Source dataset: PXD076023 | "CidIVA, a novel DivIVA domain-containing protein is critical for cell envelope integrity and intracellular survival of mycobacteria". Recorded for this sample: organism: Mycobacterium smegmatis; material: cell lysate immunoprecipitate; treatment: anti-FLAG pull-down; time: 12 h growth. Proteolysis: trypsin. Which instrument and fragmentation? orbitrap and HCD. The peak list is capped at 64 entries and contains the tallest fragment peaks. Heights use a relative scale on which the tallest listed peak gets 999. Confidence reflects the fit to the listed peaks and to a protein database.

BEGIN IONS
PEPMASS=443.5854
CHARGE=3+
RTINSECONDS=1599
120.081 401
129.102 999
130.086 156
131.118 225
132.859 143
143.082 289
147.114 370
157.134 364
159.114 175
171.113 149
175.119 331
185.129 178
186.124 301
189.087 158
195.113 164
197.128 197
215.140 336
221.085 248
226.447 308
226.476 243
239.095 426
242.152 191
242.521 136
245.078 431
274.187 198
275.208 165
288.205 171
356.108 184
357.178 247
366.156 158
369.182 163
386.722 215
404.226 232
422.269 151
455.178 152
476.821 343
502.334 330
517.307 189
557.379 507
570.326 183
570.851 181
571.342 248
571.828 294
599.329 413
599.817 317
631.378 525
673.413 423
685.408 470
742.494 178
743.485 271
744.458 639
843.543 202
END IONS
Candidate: IQDEVLENLKK (confident, 99%)
Molecular formula: C58H101N15O20
Theoretical neutral mass: 1327.7347 Da
Backbone bonds with an ion: 8 of 10
Observed mass: 1327.734 Da
Peak annotations:
- 129.102: y1-H2O+
- 130.086: y1-NH3+
- 147.114: y1+
- 242.152: b2+
- 275.208: y2+
- 357.178: b3+
- 422.269: y7++
- 502.334: y4+
- 599.329: y10-H2O++
- 599.817: y10-NH3++
- 631.378: y5+
- 744.458: y6+
- 843.543: y7+